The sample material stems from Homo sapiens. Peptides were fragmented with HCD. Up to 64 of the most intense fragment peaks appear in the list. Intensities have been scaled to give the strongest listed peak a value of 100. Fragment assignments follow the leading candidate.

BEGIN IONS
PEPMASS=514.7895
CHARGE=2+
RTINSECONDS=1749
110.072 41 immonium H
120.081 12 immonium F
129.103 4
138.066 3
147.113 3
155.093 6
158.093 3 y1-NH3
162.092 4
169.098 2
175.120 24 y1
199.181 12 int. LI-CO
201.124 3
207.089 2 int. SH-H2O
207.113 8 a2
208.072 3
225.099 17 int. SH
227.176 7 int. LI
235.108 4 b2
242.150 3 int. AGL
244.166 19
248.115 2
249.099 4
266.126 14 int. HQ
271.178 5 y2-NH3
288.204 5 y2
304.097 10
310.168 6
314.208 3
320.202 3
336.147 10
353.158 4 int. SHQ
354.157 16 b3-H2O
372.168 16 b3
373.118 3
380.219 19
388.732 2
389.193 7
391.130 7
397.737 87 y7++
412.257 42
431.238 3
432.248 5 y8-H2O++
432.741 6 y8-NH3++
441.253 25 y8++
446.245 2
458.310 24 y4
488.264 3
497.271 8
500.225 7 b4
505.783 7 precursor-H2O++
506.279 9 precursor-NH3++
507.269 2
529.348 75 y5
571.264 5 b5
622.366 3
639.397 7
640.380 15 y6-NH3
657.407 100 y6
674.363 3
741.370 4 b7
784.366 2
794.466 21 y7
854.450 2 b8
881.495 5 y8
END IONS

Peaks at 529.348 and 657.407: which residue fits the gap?
A residue mass of 128.059, that of glutamine (Q), matches the observed gap of 128.059.

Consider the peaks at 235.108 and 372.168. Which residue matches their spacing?
Gap 137.060: histidine (H), residue mass 137.059.

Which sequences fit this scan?
FSHQAGLIR, probability 0.99

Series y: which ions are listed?
y1, y2, y4, y5, y6, y7 and y8.